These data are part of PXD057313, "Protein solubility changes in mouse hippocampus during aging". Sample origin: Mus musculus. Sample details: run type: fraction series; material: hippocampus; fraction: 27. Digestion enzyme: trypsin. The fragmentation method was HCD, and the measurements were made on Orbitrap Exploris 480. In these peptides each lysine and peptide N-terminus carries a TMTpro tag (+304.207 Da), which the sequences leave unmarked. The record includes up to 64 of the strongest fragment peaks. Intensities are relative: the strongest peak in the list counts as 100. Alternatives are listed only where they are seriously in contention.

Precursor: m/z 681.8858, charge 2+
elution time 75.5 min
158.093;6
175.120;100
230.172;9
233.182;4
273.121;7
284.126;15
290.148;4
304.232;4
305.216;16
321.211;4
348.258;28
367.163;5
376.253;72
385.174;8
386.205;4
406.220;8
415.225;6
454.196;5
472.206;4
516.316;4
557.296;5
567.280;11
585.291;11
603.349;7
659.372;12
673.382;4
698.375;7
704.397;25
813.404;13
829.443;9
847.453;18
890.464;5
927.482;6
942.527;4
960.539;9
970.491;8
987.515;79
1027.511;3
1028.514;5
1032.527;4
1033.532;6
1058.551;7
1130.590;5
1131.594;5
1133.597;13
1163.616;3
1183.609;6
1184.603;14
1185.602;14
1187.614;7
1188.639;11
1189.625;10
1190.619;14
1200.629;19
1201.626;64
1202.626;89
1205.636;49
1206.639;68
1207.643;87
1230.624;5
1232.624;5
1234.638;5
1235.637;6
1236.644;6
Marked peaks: 175.120: y1 +R; 290.148: y2 +D; 516.316: y4 +LI; 603.349: y5 +S; 704.397: y6 +T; 890.464: y8 +GE; 987.515: y9 +P; 376.253: b1 +A; 659.372: b4 +PGE; 847.453: b6 +TS; 960.539: b7 +L; 1188.639: b9 +ID; 158.093: y1-NH3; 273.121: y2-NH3; 386.205: y3-NH3; 970.491: y9-NH3; 829.443: b6-H2O; 942.527: b7-H2O; 348.258: a1; 284.126: internal PGE; 385.174: internal PGET; 472.206: internal PGETS; 585.291: internal PGETSL; 305.216: whole tag
Top candidate: APGETSLIDR
Confidence: 99%
Theoretical neutral mass: 1361.7475 Da | Error: +7.0 ppm | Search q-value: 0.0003 | From protein: E3 ubiquitin-protein ligase HECTD1 (Hectd1, Q69ZR2) | Position in protein: 1011-1020 | Protein's organism: Mus musculus